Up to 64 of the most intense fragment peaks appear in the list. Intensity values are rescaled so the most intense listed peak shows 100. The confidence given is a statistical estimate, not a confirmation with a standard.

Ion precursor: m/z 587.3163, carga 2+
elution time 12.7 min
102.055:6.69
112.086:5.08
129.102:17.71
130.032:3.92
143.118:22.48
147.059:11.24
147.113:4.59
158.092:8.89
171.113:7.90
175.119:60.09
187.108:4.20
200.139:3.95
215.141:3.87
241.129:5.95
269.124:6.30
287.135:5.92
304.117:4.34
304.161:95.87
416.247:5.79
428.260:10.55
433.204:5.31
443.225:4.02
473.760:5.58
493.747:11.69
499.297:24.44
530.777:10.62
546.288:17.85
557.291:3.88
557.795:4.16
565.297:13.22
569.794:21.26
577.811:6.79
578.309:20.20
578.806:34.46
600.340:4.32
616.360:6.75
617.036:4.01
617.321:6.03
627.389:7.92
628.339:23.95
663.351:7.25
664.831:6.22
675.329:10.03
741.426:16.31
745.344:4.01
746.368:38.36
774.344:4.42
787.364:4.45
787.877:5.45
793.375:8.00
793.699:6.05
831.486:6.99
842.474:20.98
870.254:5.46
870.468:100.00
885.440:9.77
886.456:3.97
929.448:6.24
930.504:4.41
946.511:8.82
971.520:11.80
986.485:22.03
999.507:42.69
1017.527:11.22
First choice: GLTRAELEER (confident)
Chemical formula: C48H84N16O18
Error: +2.6 ppm
Bonds covered: 7 of 9
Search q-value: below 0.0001
Protein: Tetratricopeptide repeat protein (Amuc_1443, B2UKZ2)
Observed mass: 1172.618 Da
Stretches of unproven order: G1-L2, T3-R4
Ion assignments: y1 (175.12), y2 (304.16), y3 (433.20), y4 (546.29), y5 (675.33), y6 (746.37), b2 (171.11), b4 (428.26), b5 (499.30), b6 (628.34), b7 (741.43), b8 (870.47), b9 (999.51), y1-17 (158.09), y2-17 (287.14), y7-17 (885.44), y7-17(2+) (443.23), y8-17 (986.49), y8-17(2+) (493.75), a2 (143.12), a8 (842.47), a9 (971.52), prec-18(2+) (578.31), prec-17(2+) (578.81), internal LT (215.14), E immonium (102.06), R-17 immonium (112.09)

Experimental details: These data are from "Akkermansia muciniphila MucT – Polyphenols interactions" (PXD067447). Species of origin: Akkermansia muciniphila ATCC BAA-835. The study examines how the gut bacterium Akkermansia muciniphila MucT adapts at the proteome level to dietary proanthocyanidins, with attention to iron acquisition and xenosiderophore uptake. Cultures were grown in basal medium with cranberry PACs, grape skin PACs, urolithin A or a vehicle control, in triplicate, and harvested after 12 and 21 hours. The sample: strain: MucT (ATCC BAA-835); material: cells; medium: basal medium; treatment: vehicle control; time: 21 h. Digestion was done with trypsin. The instrument in this experiment was Orbitrap Exploris 480; ions were fragmented by HCD.